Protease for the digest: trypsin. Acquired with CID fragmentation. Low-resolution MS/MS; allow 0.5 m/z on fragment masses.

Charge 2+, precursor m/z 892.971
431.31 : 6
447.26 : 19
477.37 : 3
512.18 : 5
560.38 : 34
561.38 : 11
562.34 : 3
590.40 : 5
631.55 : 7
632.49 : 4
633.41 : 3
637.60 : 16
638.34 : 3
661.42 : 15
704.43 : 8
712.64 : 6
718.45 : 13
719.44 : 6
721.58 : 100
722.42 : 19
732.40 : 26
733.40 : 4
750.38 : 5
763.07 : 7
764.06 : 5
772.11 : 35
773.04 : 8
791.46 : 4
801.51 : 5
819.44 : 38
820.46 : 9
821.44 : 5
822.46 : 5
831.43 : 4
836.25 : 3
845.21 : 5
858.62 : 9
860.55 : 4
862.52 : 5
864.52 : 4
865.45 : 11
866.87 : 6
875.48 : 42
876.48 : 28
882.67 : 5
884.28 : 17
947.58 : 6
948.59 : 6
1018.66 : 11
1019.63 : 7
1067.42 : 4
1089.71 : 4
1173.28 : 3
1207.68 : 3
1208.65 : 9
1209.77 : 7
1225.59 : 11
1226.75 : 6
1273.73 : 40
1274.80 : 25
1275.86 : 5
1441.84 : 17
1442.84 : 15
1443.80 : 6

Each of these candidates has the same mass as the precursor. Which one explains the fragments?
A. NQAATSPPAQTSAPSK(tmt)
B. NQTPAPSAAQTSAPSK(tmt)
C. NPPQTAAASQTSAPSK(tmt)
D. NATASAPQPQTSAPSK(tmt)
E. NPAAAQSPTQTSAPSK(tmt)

Chosen: B (NQTPAPSAAQTSAPSK(tmt)). Count the b and y ions that match: 10 for A, 16 for B, 8 for C, 9 for D and 8 for E.

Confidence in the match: 0.99
What each peak is: {"y3": 560.38, "y4": 631.55, "y5": 718.45, "y6": 819.44, "y7": 947.58, "y8": 1018.66, "y9": 1089.71, "y11": 1273.73, "y11++": 637.60, "y13": 1441.84, "y13++": 721.58, "y14++": 772.11, "b5": 512.18, "b11": 1067.42, "b13": 1225.59, "y6-H2O": 801.51, "b8-NH3": 750.38, "b13-H2O": 1207.68, "b13-NH3": 1208.65, "p-H2O++": 884.28, "y3 isotope": 561.38, "y5 isotope": 719.44, "y8 isotope": 1019.63, "b13-NH3 isotope": 1209.77, "b13 isotope": 1226.75, "y11 isotope": 1274.80, "y13 isotope": 1442.84}